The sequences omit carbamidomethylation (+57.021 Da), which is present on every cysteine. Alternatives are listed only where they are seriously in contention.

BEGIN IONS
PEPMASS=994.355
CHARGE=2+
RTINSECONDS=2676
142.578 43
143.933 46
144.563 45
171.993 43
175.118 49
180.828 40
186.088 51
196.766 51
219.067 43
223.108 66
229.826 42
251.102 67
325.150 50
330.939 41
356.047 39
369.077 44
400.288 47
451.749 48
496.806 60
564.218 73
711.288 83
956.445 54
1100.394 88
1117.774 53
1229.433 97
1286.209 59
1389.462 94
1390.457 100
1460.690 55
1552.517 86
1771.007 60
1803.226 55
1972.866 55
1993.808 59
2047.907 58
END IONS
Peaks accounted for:
175.118 → y1
223.108 → a2
251.102 → b2
564.218 → y4
711.288 → y5
1100.394 → y8
1229.433 → y9
1389.462 → y10
1390.457 → y10 13C
1552.517 → y11
Rank 1: YSGQYCECDNFNCDR [very high, 99%]
Molecular formula: C79H110N24O31S3; Theoretical neutral mass: 1986.6931 Da; Intensity explained: 39%; Source protein: Integrin beta (ITGB1, A0A8C4DF75); Organism: Dicentrarchus labrax; Observed mass: 1986.695 Da; Residues the ladder does not order: Y1-S2, G3-Q4, C8-N10, N12-D14

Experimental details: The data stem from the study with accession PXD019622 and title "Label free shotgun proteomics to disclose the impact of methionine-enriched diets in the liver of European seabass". The biological source of the sample is Dicentrarchus labrax. The sample: material: liver; time: 85 days of feeding. Cleaved with trypsin. Instrument of acquisition: Q Exactive.